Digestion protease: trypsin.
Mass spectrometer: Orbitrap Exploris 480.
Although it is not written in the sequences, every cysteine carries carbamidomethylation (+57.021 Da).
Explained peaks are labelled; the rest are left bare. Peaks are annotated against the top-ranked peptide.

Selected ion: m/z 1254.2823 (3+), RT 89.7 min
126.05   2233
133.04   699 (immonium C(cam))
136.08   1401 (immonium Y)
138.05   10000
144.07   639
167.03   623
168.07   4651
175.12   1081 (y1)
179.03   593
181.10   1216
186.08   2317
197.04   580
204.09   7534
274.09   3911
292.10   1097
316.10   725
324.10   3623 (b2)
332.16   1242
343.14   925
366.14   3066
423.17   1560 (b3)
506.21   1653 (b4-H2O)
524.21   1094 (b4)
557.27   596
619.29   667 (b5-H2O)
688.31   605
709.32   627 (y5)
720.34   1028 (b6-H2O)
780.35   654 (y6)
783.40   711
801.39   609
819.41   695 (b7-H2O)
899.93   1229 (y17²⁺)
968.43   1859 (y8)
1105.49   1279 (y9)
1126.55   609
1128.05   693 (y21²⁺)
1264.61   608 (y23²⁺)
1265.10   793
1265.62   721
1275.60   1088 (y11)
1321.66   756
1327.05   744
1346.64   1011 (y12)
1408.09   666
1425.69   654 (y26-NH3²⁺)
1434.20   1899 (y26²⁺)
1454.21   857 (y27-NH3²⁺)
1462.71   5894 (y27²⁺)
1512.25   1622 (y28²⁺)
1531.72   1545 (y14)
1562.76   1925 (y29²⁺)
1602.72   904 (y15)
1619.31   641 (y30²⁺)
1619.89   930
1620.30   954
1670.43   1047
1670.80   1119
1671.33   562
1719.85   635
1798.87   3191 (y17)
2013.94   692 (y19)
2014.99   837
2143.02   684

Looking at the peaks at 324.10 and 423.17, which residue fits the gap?
The gap equals 99.07 and corresponds to valine (V), which has a residue mass of 99.07.

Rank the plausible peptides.
YCVTLTVGPELCLLQSQPVAGQAGLHSTACTWSR 99%